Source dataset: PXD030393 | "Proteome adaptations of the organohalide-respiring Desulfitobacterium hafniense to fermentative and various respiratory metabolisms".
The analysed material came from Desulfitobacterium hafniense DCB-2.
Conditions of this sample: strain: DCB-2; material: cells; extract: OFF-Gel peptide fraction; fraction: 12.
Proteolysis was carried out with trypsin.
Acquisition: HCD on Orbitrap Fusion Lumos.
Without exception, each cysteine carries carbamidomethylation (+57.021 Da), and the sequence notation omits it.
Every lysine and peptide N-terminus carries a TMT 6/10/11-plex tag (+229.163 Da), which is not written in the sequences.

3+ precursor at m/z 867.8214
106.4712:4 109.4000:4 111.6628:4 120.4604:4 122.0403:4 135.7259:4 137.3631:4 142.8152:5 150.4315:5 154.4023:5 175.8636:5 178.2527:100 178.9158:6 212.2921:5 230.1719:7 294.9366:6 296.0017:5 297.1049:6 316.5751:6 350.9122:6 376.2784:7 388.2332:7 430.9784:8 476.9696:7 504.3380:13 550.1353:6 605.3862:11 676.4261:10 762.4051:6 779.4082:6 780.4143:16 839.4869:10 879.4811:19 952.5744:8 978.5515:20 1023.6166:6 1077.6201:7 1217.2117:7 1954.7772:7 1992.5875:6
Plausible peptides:
1. SFSGATVVVSGSGNVAIYATQK (99%)
Modified residues: only the fixed ones
Chemical formula: C110[13C]8H191N27[15N]2O36
Calculated mass: 2600.4216 Da
Mass error: +8.0 ppm
Matched intensity: 37%
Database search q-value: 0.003
Species: Desulfitobacterium hafniense
Annotation:
230.1719: whole tag
376.2784: y1
504.3380: y2
605.3862: y3
676.4261: y4
762.4051: b6-H2O
780.4143: b6
839.4869: y5
879.4811: b7
952.5744: y6
978.5515: b8
1023.6166: y7
1077.6201: b9